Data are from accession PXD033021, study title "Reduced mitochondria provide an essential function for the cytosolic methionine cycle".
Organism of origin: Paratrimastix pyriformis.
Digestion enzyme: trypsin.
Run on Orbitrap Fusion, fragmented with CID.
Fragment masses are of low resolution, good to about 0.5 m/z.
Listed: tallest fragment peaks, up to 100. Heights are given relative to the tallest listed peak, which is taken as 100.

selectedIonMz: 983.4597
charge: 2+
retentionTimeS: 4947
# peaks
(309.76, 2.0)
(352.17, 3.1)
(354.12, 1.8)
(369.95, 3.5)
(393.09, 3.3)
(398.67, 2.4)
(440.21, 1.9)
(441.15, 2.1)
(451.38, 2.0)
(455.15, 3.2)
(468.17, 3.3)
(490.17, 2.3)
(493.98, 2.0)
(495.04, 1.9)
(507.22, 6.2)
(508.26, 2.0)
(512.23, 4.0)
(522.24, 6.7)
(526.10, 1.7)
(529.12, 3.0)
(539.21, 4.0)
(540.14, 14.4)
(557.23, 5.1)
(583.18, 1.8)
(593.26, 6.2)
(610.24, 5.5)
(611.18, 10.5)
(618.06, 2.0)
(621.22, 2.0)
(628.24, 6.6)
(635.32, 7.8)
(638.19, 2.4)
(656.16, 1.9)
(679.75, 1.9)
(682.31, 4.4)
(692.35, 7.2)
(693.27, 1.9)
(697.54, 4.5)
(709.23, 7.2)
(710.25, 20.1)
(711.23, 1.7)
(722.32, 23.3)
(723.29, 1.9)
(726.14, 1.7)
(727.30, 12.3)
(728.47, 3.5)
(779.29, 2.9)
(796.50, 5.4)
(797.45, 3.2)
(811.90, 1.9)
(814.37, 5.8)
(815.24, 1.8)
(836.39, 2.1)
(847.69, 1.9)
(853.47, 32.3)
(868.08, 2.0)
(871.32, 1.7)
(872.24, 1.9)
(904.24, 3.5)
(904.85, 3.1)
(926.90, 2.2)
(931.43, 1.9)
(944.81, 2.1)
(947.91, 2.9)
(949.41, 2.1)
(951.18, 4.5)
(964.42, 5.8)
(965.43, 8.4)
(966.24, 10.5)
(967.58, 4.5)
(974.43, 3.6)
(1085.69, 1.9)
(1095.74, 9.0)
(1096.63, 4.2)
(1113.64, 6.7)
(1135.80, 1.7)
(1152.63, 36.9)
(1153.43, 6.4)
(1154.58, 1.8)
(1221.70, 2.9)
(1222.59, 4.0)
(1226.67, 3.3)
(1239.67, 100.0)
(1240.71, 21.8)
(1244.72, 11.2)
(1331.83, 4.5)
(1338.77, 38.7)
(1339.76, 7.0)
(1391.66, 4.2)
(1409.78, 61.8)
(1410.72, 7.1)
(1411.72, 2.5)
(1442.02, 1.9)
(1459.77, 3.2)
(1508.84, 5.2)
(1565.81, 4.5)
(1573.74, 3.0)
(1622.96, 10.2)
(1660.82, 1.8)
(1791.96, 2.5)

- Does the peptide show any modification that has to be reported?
  The answer is no.

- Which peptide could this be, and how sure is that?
  ASNAGGVAVSGLEMSQNSMR (0.99)

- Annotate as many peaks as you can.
  1239.67 y11 | 1409.78 y13 | 1338.77 y12 | 1152.63 y10 | 853.47 y7 | 722.32 y6 | 1240.71 y11 isotope | 727.30 b9 | 1244.72 b14 | 1622.96 y16 | 1095.74 y9 or b13-H2O | 965.43 y8-NH3 | 635.32 y5 | 1410.72 y13 isotope | 1339.76 y12 isotope | 1113.64 b13 | 507.22 y4 | 814.37 b10 | 964.42 y8-H2O | 796.50 b10-H2O | 1508.84 y14 | 557.23 b7 | 967.58 b12-NH3 | 1565.81 y15 | 1331.83 b15 | 1391.66 y13-H2O | 1222.59 y11-NH3 | 728.47 b9 isotope | 1226.67 b14-H2O | 1459.77 b16 | 1573.74 b17 | 1221.70 y11-H2O | 1791.96 b19 | 836.39 y7-NH3 | 508.26 y4 isotope | 723.29 y6 isotope | 815.24 b10 isotope

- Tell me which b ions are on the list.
  b7, b9, b10, b13, b14, b15, b16, b17 and b19.

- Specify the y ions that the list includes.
  y4, y5, y6, y7, y10, y11, y12, y13, y14, y15 and y16.